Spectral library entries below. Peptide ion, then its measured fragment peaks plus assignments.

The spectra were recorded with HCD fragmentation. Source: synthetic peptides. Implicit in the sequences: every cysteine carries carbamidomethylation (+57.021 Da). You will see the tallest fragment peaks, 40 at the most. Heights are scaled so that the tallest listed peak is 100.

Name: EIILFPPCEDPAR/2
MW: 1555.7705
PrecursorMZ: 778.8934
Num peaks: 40
120.081 5 imm F
129.102 4
136.076 3
175.119 5 y1
197.128 3
199.180 4 internal-II-CO
213.160 5
215.140 13 a2
227.176 9 internal-II
243.134 23 b2
255.144 3
277.119 3
338.208 7 b3-H2O
343.209 31 y3
356.217 30 b3
390.201 9
406.301 3
422.683 4 y7²⁺
425.655 3
451.289 3 b4-H2O
469.303 7 b4
471.212 24 y8²⁺
503.288 9
551.294 7
599.214 5 internal-PPCED
769.438 4
769.924 3
844.361 7 y7
900.473 4
924.384 6 y8-NH3
941.415 100 y8
981.543 3
1041.504 3
1083.563 3
1084.558 6
1088.480 23 y9
1157.386 3
1201.573 11 y10
1314.652 4 y11
1357.672 3
Estimated probability: 0.99

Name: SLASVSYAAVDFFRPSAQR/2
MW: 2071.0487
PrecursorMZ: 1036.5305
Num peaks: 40
129.102 9
173.128 13 a2
175.119 40 y1
201.124 21 b2
272.161 18 b3
341.182 22 b4-H2O
359.190 9 b4
412.255 9
440.250 9 b5-H2O
504.773 100
507.208 19
509.270 9
558.299 43 y5
562.286 12 y9²⁺
647.331 9 y11²⁺
672.337 9
697.376 11 y6-NH3
761.376 10 b8-H2O
764.394 9 y13²⁺
807.899 11 y14²⁺
852.436 14
857.444 8 y15²⁺
900.951 13 y16²⁺
936.477 14 y17²⁺
991.507 17 y8-NH3
1008.539 67 y8
1015.520 8
1018.515 10
1021.531 23
1027.534 62 precursor-H2O²⁺
1064.530 15 b11
1106.523 25 y9-NH3
1205.615 17 y10-NH3
1276.645 28 y11-NH3
1347.697 22 y12-NH3
1510.761 11 y13-NH3
1514.752 21 b14
1597.781 28 y14-NH3
1897.948 13 b18
1915.967 12
Estimated probability: 0.99

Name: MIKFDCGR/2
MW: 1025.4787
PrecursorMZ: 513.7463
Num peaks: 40
129.102 42
130.086 2
147.113 7
172.116 3
175.119 2 y1
217.137 46 a2
242.186 3 internal-IK
245.132 16 b2
276.170 2 internal-KF
278.153 1
365.185 1
373.227 3 b3
383.171 7 y6-NH3²⁺
391.199 2 internal-KFD
391.684 100 y6²⁺
393.173 2
439.761 1
448.226 17 y7²⁺
453.217 2
470.271 6
481.289 2
482.217 2
485.284 1
495.246 9
496.223 4
504.253 28
505.230 3 precursor-NH3²⁺
507.198 18 y4
520.294 6 b4
635.321 5 b5
654.266 57 y5
661.334 2
667.332 1
748.357 2
749.425 4
782.361 49 y6
851.412 1
879.404 4
895.444 5 y7
897.489 1
Estimated probability: 0.99